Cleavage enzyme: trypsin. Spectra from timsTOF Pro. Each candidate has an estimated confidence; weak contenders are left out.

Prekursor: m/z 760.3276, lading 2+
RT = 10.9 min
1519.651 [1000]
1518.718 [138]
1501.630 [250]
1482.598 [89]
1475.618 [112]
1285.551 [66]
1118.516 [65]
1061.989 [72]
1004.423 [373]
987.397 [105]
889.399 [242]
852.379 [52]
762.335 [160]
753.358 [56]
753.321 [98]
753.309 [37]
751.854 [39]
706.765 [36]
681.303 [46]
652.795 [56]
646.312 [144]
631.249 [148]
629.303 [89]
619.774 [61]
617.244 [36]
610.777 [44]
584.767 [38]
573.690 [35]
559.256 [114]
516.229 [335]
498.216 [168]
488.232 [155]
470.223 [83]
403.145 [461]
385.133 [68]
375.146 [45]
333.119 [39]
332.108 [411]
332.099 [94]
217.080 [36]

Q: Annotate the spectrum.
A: 217.08 -> b2 | 332.11 -> b3 | 385.13 -> b4-H2O | 403.15 -> b4 | 488.23 -> a5 | 498.22 -> b5-H2O | 516.23 -> b5 | 559.26 -> y9++ | 631.25 -> b6 | 646.31 -> y5 | 889.40 -> y7 | 987.40 -> y8-NH3 | 1004.42 -> y8 | 1285.55 -> y11-H2O | 1519.65 -> precursor

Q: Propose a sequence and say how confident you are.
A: TDDALDQDDENLR (confidence 99%)